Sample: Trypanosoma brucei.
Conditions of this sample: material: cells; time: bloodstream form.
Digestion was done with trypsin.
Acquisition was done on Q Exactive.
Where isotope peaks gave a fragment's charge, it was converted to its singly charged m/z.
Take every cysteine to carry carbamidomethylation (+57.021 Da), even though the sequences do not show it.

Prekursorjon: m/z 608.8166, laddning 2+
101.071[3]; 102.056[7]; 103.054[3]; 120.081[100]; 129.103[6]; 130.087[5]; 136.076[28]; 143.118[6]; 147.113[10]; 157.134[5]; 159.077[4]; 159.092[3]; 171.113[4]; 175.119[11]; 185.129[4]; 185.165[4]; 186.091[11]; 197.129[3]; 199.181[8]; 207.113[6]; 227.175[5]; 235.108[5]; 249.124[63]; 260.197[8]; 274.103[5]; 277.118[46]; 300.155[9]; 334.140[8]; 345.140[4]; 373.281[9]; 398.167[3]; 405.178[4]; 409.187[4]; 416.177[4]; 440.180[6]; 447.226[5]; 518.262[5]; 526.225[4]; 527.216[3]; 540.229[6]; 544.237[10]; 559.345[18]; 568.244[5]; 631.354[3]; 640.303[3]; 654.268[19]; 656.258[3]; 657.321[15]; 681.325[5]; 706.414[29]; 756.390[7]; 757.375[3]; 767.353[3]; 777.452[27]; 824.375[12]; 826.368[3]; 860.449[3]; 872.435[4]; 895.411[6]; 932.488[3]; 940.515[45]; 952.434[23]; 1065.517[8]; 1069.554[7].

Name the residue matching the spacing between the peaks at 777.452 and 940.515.
The two peaks differ by 163.063; this matches tyrosine (Y), residue mass 163.063.

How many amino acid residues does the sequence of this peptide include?
10 residues long.

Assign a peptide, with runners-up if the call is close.
FEYAFGELLK
Reliability: 0.99
Alternative assignments: -

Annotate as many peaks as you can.
147.113,y_1
260.197,y_2
373.281,y_3
559.345,y_5
706.414,y_6
777.452,y_7
940.515,y_8
1069.554,y_9
277.118,b_2
440.180,b_3
129.103,y_1-H2O
130.087,y_1-NH3
249.124,a_2
199.181,int LL-CO
207.113,int YA-CO
227.175,int LL
235.108,int YA
300.155,int GEL
334.140,int FGE
405.178,int AFGE
447.226,int FGEL
102.056,E immonium
120.081,F immonium
136.076,Y immonium

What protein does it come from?
Expression site-associated gene 3 (ESAG3) (Tb427.BES153.9, B3GVK8), residues 227 to 236 (shared; other genes: 8).